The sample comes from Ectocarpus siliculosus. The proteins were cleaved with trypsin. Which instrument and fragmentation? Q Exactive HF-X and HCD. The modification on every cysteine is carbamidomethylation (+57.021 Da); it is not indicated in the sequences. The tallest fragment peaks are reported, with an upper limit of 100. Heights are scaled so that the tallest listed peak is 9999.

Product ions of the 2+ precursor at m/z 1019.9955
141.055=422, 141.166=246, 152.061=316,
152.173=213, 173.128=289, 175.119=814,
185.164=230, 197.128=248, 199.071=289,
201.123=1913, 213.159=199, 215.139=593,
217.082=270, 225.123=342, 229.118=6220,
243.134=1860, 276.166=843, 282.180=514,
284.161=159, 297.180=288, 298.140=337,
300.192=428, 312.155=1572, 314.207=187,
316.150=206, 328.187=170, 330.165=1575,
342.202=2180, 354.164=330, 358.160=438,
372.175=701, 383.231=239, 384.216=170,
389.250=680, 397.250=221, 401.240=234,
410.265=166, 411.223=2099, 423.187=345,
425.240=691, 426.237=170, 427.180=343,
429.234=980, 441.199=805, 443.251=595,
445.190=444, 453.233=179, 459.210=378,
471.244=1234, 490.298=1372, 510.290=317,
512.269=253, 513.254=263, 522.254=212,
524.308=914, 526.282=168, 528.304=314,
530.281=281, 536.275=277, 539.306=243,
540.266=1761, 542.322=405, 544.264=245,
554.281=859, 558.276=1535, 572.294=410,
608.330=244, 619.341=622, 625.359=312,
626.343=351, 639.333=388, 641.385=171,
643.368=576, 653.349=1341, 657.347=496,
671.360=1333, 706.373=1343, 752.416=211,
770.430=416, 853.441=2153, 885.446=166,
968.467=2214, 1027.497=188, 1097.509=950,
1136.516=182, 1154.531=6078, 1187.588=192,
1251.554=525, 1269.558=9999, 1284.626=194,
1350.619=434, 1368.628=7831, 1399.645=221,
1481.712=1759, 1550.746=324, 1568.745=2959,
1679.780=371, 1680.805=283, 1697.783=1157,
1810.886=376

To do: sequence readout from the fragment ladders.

Precursor (2+) at m/z 1019.9955: neutral mass 2037.976 Da.

The y ladder begins at 19.018 (water plus a proton) and is read from the C-terminus:
y1 175.119: +156.101 = R
y2 276.166: +101.047 = T
y3 389.250: +113.084 = L/I
y4 490.298: +101.048 = T
y5 619.341: +129.043 = E
y6 706.373: +87.032 = S
y7 853.441: +147.068 = F
y8 968.467: +115.026 = D
y9 1097.509: +129.042 = E
y10 1154.531: +57.022 = G
y11 1269.558: +115.027 = D
y12 1368.628: +99.070 = V
y13 1481.712: +113.084 = L/I
y14 1568.745: +87.033 = S
y15 1697.783: +129.038 = E
From the end of the y ladder to the whole peptide (MH+): 341.20 = a gap, left open

Reading the b ions from the N-terminus, with a proton (1.007) as the start:
b2 229.118: +228.111 = a gap, perhaps D + L/I, or E + V, or M + P
b3 342.202: +113.084 = L/I
b4 471.244: +129.042 = E
b5 558.276: +87.032 = S
b6 671.360: +113.084 = L/I
b7 770.430: +99.070 = V

Reading, N- to C-terminus: [228.111 Da]LESLVDGEDFSETLTR (unresolved stretches are given as masses). Each L may be isoleucine.

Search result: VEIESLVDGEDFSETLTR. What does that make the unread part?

228.111 = VE (calculated 228.111)
Total: 2037.974 Da calculated, 2037.976 Da from the precursor.

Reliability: 99%
Fragment matches: y11+ (1269.558), y12+ (1368.628), b2+ (229.118), y10+ (1154.531), y14+ (1568.745), y8+ (968.467), b3+ (342.202), y7+ (853.441), a2+ (201.123), internal-EI (243.134), b5-H2O+ (540.266), y13+ (1481.712), internal-IES (330.165), internal-IES-H2O (312.155), b5+ (558.276), y4+ (490.298), y6+ (706.373), b6-H2O+ (653.349), b6+ (671.360), b4+ (471.244), y15+ (1697.783), internal-ESLV (429.234), y9+ (1097.509), y2+ (276.166), y1+ (175.119), internal-EIE (372.175), y3+ (389.250), y5+ (619.341), a4+ (443.251), internal-TL (215.139), a6+ (643.368), y11-H2O+ (1251.554), internal-SLV-H2O (282.180), y12-H2O+ (1350.619), internal-SLV (300.192), b7+ (770.430), internal-EIES (459.210), y15-H2O+ (1679.780), internal-EI-H2O (225.123), internal-EIE-H2O (354.164), internal-ES-H2O (199.071), a5+ (530.281), internal-ES (217.082), internal-TL-H2O (197.128), internal-LV-CO (185.164), b7-H2O+ (752.416), internal-LV (213.159), a3+ (314.207), y10-H2O+ (1136.516), b4-H2O+ (453.233), internal-LVD (328.187)